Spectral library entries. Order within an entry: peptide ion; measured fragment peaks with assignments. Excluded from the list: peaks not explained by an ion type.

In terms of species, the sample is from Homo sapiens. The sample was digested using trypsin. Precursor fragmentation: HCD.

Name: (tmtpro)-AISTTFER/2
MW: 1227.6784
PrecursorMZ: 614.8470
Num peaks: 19
112.0869 8 immonium R-NH3
120.0806 38 immonium F
158.0921 11 y1-NH3
175.1185 100 y1
287.1344 12 y2-NH3
348.2572 8 a1
376.2523 22 b1
434.2024 13 y3-NH3
451.2289 8 y3
489.3370 18 b2
552.2745 10 y4
576.3683 12 b3
653.3236 8 y5
659.4049 12 b4-H2O
677.4156 14 b4
740.3554 15 y6
760.4522 19 b5-H2O
778.4635 24 b5
853.4357 16 y7
Certainty: 0.99

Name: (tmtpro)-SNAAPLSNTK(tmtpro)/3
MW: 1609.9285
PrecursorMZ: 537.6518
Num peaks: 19
183.1489 37 internal PL-CO
211.1438 16 internal PL
280.1649 6 internal PLS-H2O
298.1758 8 internal PLS
305.2157 12 cleaved tag
392.2479 7 b1
451.3212 45 y1
506.2904 35 b2
534.3595 4 y2-H2O
549.3326 18 a3
552.3684 21 y2
577.3269 90 b3
620.3696 17 a4
648.3632 100 b4
666.4119 13 y3
735.4302 7 y4-H2O
736.4172 11 y4-NH3
753.4429 26 y4
866.5273 6 y5
Certainty: 0.99

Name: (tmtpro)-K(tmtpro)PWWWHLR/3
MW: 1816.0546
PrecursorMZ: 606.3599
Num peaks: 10
110.0714 100 immonium H
159.0916 13 immonium W
175.1189 90 y1
305.2159 22 cleaved tag
369.2634 19 b1++
603.8693 13 b4++
611.3411 14 y4
797.4196 14 y5
1063.5244 17 y7-NH3
1080.5510 80 y7
Certainty: 0.99

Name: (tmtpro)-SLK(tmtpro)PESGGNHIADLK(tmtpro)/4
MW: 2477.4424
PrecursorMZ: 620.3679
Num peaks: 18
110.0710 100 immonium H
305.2145 8 cleaved tag
392.2464 3 b1
451.3202 25 y1
469.3201 23 b3++
539.3065 11 b10+++
564.4039 20 y2
582.3677 8 b5++
625.8840 4 b6++
639.0219 5 b13+++
654.3962 4 b7++
679.4301 16 y3
682.9048 16 b8++
739.9254 90 b9++
750.4673 50 y4
799.9434 4 b10-NH3++
808.4525 7 b10++
863.5511 9 y5
Certainty: 0.99

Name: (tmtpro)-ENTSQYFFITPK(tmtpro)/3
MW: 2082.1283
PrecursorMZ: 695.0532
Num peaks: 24
120.0808 91 immonium F
136.0756 87 immonium Y
215.1391 7 internal IT
216.0980 6 internal NT
267.1494 5 internal FF-CO
274.6908 20 y2++
295.1439 4 internal FF
305.2159 13 cleaved tag
434.2584 10 b1
451.3215 49 y1
548.3017 14 b2
548.3745 100 y2
649.3485 17 b3
649.4215 27 y3
718.3694 14 b4-H2O
736.3812 19 b4
762.5071 8 y4
836.4445 8 a5
846.4275 10 b5-H2O
864.4395 67 b5
999.5099 8 a6
1027.5023 30 b6
1174.5728 9 b7
1175.5717 13 b7 13C
Certainty: 0.99